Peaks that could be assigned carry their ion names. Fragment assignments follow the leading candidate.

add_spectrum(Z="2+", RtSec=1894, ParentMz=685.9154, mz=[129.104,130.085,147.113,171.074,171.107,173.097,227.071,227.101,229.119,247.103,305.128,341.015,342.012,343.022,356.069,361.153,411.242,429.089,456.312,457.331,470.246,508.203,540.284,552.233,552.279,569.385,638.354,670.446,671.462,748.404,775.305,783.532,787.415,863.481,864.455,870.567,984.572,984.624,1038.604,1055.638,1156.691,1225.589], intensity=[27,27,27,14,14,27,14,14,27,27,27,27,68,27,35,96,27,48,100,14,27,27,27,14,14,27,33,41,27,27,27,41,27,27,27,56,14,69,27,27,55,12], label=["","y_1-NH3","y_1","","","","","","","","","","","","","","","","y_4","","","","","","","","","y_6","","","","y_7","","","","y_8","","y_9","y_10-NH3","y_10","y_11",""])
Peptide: ITTANSLTLPVLK - 99%
Monoisotopic mass: 1369.8181 Da
Precursor mass error: -1.3 ppm
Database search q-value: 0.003
Stretches of unproven order: I1-T2, T8-L9, P10-L12

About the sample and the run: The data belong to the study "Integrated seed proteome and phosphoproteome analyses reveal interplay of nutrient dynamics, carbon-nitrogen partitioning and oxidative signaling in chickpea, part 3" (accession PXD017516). Sample organism: Cicer arietinum. Digested with trypsin. The measurements were made on TripleTOF 6600.